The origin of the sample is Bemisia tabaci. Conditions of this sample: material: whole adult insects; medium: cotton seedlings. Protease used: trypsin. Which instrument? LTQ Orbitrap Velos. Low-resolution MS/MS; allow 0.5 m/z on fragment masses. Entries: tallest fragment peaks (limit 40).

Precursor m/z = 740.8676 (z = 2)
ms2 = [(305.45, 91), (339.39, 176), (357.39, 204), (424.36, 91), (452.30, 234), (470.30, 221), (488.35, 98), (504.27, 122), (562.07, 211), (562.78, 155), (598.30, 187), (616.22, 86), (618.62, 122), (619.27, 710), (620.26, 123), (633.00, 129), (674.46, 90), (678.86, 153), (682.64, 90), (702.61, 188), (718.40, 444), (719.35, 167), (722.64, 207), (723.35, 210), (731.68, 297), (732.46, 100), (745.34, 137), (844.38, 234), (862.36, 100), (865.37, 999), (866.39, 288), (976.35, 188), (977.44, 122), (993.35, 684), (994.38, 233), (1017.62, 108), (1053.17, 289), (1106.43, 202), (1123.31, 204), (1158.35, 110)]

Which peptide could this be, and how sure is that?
{"ESGTLQFVDQASAK": "99%"}

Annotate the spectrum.
504.27 [y5], 619.27 [y6], 718.40 [y7], 865.37 [y8], 993.35 [y9], 1106.43 [y10], 633.00 [y12(2+)], 616.22 [b6], 862.36 [b8], 976.35 [y9-NH3], 470.30 [b5-H2O], 598.30 [b6-H2O], 745.34 [b7-H2O], 844.38 [b8-H2O], 1158.35 [b11-H2O], 488.35 [b5 or y9-H2O(2+)], 731.68 [parent-H2O(2+)], 620.26 [y6 13C], 719.35 [y7 13C], 866.39 [y8 13C], 994.38 [y9 13C]

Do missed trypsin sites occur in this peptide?
No missed cleavages.